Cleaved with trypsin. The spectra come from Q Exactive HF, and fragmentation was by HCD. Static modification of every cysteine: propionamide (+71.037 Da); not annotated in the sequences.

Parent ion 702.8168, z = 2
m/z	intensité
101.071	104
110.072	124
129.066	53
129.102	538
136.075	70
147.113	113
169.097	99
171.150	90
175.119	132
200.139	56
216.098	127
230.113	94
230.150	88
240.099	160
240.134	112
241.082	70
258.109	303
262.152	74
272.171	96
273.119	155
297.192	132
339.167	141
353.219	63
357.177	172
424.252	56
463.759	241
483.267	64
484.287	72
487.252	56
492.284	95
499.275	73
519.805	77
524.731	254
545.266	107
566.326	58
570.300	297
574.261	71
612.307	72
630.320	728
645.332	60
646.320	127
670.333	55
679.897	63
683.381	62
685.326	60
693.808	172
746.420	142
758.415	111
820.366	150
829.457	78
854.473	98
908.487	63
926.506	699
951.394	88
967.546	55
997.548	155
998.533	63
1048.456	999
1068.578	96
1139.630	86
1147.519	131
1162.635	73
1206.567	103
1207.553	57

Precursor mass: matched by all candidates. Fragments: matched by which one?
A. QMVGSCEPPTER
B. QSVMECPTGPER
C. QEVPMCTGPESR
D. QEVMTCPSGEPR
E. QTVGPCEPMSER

Candidate C.

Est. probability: 0.99
Fragment annotation: 101.071 a1+, 175.119 y1+, 230.113 a2+, 240.099 b2-H2O+, 241.082 b2-NH3+, 258.109 b2+, 262.152 y2+, 339.167 b3-H2O+, 357.177 b3+, 524.731 y9++, 545.266 y5+, 574.261 y10++, 646.320 y6+, 693.808 precursor-H2O++, 820.366 y7+, 951.394 y8+, 1048.456 y9+, 1147.519 y10+